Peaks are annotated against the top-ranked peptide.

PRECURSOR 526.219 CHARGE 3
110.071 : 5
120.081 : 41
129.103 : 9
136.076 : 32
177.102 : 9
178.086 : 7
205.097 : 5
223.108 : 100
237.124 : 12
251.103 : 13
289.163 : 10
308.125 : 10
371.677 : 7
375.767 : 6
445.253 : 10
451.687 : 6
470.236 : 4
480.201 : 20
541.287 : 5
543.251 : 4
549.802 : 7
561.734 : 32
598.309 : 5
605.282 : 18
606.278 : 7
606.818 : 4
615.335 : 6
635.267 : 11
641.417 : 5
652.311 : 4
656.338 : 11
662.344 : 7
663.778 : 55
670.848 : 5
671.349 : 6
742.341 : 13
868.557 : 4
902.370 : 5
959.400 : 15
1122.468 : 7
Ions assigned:
ion	m/z
y3 +GGR	289.163
y5 +GV	445.253
y6 +C(+57.02)	605.282
y7 +H	742.341
y7(2+)	371.677
y8 +C(+57.02)	902.370
y8(2+)	451.687
y9 +G	959.400
y9(2+)	480.201
y10 +Y	1122.468
y10(2+)	561.734
y11(2+) +F	635.267
y12(2+) +G	663.778
b2 +SY	251.103
b3 +G	308.125
a2	223.108
internal-GF-28	177.102
internal-GF	205.097
immonium H	110.071
immonium F	120.081
immonium Y	136.076
Peptide: SYGFYGC(+57.02)HC(+57.02)GVGGR
Probability: 0.99
PTMs: carbamidomethylation on C7 and carbamidomethylation on C9
From protein: Phospholipase A2, membrane associated (PLA2G2A, P14555)
Protein positions: 40-53
Organism: Homo sapiens
Observed mass: 1575.635 Da
Cleavage: one end was not made by the enzyme

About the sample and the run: Species sampled: Homo sapiens. Recorded for this sample: material: sperm; extract: acid-extracted protamines, gel bands of protamine 1 and 2. Digestion: trypsin. Instrument | Orbitrap Fusion Lumos.